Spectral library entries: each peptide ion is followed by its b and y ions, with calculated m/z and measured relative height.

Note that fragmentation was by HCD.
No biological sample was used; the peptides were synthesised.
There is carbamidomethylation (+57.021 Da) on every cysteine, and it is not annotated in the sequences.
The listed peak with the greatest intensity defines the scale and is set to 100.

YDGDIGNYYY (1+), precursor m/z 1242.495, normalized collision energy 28
898.358 | 100.0 <b8>
451.146 | 75.0 <b4>
735.294 | 58.0 <b7>
345.145 | 29.0 <y2>
1061.421 | 27.0 <b9>
564.230 | 25.0 <b5>
621.251 | 24.0 <b6>
279.098 | 12.0 <b2>
336.119 | 9.0 <b3>
792.356 | 9.0 <y6>
679.272 | 4.0 <y5>
508.208 | 3.0 <y3>

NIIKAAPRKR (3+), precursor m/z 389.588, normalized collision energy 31
470.314 | 100.0 <y8(2+)>
413.772 | 42.0 <y7(2+)>
349.725 | 14.0 <y6(2+)>
228.134 | 11.0 <b2>
175.119 | 9.0 <y1>
526.856 | 7.0 <y9(2+)>
698.442 | 5.0 <y6>
314.206 | 3.0 <y5(2+)>
341.218 | 2.0 <b3>
556.368 | 2.0 <y4>
627.405 | 2.0 <y5>
278.688 | 1.0 <y4(2+)>

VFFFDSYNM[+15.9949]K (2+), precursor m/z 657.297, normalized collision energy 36
247.144 | 100.0 <b2>
408.191 | 32.0 <y3>
773.313 | 32.0 <y6>
658.286 | 30.0 <y5>
920.382 | 28.0 <y7>
294.148 | 25.0 <y2>
1067.450 | 15.0 <y8>
571.254 | 11.0 <y4>
394.213 | 7.0 <b3>
147.113 | 5.0 <y1>
1214.519 | 3.0 <y9>

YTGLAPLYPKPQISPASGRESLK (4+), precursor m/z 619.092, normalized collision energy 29
656.702 | 100.0 <y18(3+)>
797.949 | 43.8 <y15(2+)>
984.549 | 32.6 <y18(2+)>
680.381 | 31.5 <y19(3+)>
265.118 | 22.5 <b2>
685.375 | 20.2 <y13(2+)>
737.083 | 18.0 <y21(3+)>
879.481 | 16.9 <y16(2+)>
944.516 | 15.7 <y9>
472.762 | 14.6 <y9(2+)>
516.278 | 9.0 <y10(2+)>
586.656 | 9.0 <y16(3+)>
322.140 | 7.9 <b3>
147.113 | 6.7 <y1>
936.023 | 5.6 <y17(2+)>
506.261 | 4.5 <b5>
776.426 | 4.5 <y7>
1020.068 | 4.5 <y19(2+)>
1031.548 | 4.5 <y10>
435.224 | 3.4 <b4>
532.302 | 3.4 <y15(3+)>
749.423 | 3.4 <y14(2+)>
770.765 | 3.4 <y22(3+)>
1369.743 | 3.4 <y13>
457.253 | 2.2 <y13(3+)>
624.351 | 2.2 <y17(3+)>
716.398 | 2.2 <b7>
847.463 | 2.2 <y8>
347.229 | 1.1 <y3>
572.820 | 1.1 <y11(2+)>
689.394 | 1.1 <y6>
718.076 | 1.1 <y20(3+)>
765.422 | 1.1 <b14(2+)>

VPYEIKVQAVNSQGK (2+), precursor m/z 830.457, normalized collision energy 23
780.923 | 100.0 <y14(2+)>
831.432 | 48.0 <y8>
930.500 | 41.0 <y9>
1058.595 | 35.0 <y10>
602.318 | 31.0 <b5>
732.396 | 29.0 <y13(2+)>
489.234 | 28.0 <b4>
703.373 | 24.0 <y7>
533.268 | 23.0 <y5>
730.413 | 23.0 <b6>
632.336 | 17.0 <y6>
204.134 | 15.0 <y2>
1171.679 | 15.0 <y11>
957.540 | 14.0 <b8>
197.128 | 12.0 <b2>
1127.646 | 12.0 <b10>
332.193 | 10.0 <y3>
419.225 | 10.0 <y4>
586.343 | 9.0 <y11(2+)>
1028.578 | 9.0 <b9>
147.113 | 7.0 <y1>
360.192 | 7.0 <b3>
1463.785 | 7.0 <y13>
757.404 | 6.0 <b14(2+)>
650.865 | 5.0 <y12(2+)>
1241.689 | 5.0 <b11>
728.893 | 4.0 <b13(2+)>
529.801 | 3.0 <y10(2+)>

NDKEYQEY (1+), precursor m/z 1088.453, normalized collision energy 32
487.215 | 100.0 <b4>
650.278 | 57.0 <b5>
358.172 | 32.0 <b3>
778.337 | 17.0 <b6>
230.077 | 16.0 <b2>
907.379 | 16.0 <b7>
182.081 | 12.0 <y1>
859.383 | 12.0 <y6>

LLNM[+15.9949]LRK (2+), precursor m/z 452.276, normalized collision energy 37
677.376 | 100.0 <y5>
790.460 | 30.2 <y6>
227.175 | 25.6 <b2>
339.192 | 23.3 <y5(2+)>
416.298 | 23.3 <y3>
563.333 | 20.9 <y4>
395.734 | 16.3 <y6(2+)>
303.214 | 11.6 <y2>
147.113 | 7.0 <y1>
341.218 | 7.0 <b3>
282.170 | 2.3 <y4(2+)>

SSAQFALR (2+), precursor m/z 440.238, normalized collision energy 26
506.309 | 100.0 <y4>
705.404 | 71.0 <y6>
634.367 | 65.0 <y5>
175.071 | 31.0 <b2>
359.240 | 31.0 <y3>
175.119 | 12.0 <y1>
353.206 | 12.0 <y6(2+)>
288.203 | 10.0 <y2>
317.687 | 10.0 <y5(2+)>
374.167 | 8.0 <b4>
792.436 | 7.0 <y7>
246.108 | 5.0 <b3>
396.722 | 5.0 <y7(2+)>
521.235 | 2.0 <b5>

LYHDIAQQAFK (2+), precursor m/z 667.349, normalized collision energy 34
529.275 | 100.0 <y9(2+)>
920.484 | 77.0 <y8>
805.457 | 36.0 <y7>
692.373 | 34.0 <y6>
147.113 | 31.0 <y1>
294.181 | 31.0 <y2>
414.214 | 30.0 <b3>
1057.542 | 26.0 <y9>
365.218 | 20.0 <y3>
642.325 | 15.0 <b5>
713.362 | 13.0 <b6>
610.807 | 12.0 <y10(2+)>
493.277 | 11.0 <y4>
621.336 | 10.0 <y5>
841.420 | 9.0 <b7>
1040.516 | 8.0 <b9>
421.214 | 7.0 <b7(2+)>
520.762 | 7.0 <b9(2+)>
969.479 | 6.0 <b8>
277.155 | 5.0 <b2>
485.243 | 4.0 <b8(2+)>
1187.584 | 3.0 <b10>